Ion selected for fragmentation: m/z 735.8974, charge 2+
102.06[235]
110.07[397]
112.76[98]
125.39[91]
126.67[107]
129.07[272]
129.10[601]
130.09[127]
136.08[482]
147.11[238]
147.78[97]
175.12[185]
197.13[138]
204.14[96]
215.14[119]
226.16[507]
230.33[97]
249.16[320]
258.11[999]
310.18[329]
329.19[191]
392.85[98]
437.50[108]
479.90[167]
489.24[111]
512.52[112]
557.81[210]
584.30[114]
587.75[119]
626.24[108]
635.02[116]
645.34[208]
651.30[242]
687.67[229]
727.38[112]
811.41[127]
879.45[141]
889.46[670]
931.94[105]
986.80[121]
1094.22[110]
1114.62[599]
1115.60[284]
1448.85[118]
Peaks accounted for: 147.11 -> y1 +K, 310.18 -> y2 +Y, 645.34 -> y5 +PTH, 889.46 -> y7 +PF, 1114.62 -> y9 +PK, 557.81 -> y9++, 129.07 -> b2 +AG, 258.11 -> b3 +E, 129.10 -> y1-H2O, 130.09 -> y1-NH3, 727.38 -> prec-NH3++, 197.13 -> internal VP, 226.16 -> internal PK, 102.06 -> E immonium, 110.07 -> H immonium, 136.08 -> Y immonium
Leading candidate: AGEVPKPFPTHYK
Match confidence: 99%
Chemical formula: C70H103N17O18
Calculated monoisotopic mass: 1469.7667 Da
Error: +9.2 ppm
Matched intensity: 61%
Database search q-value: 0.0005
Observed mass: 1469.780 Da
Order not fixed by the main ion series: A1-G2, P5-K6, P7-F8, P9-H11

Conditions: For digestion, trypsin was used. Instrument: Q Exactive.